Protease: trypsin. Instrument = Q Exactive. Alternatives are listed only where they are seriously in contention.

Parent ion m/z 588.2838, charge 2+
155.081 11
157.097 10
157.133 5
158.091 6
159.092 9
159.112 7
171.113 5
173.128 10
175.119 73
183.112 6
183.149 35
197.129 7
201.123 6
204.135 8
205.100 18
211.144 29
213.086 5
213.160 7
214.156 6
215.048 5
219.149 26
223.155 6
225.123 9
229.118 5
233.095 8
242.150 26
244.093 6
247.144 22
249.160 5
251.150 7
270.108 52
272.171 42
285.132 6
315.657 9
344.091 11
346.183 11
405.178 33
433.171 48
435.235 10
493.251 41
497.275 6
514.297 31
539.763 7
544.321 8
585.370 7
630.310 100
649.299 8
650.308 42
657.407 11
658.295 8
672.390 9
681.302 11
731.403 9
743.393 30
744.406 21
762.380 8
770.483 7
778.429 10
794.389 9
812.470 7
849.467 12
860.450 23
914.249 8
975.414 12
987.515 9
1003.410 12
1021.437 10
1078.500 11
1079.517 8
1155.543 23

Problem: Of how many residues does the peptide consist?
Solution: The peptide has 10 residues.

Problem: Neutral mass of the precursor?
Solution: Computed: 1174.553 Da. Method: (m/z − 1.00728) × 2.

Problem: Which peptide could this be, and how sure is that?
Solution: PGDYIHFNGR
Est. probability: 99%
Alternative assignments: none

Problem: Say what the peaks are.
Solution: b2 155.081 | y1-NH3 158.091 | y1 175.119 | b3 270.108 | y5^2+ 315.657 | y3 346.183 | a4 405.178 | b4 433.171 | y4 493.251 | y5 630.310 | y6 743.393 | y9 1078.500

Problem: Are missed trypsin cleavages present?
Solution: The peptide contains none.

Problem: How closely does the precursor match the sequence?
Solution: Using the theoretical m/z of 588.2833, one obtains an error of +0.9 ppm.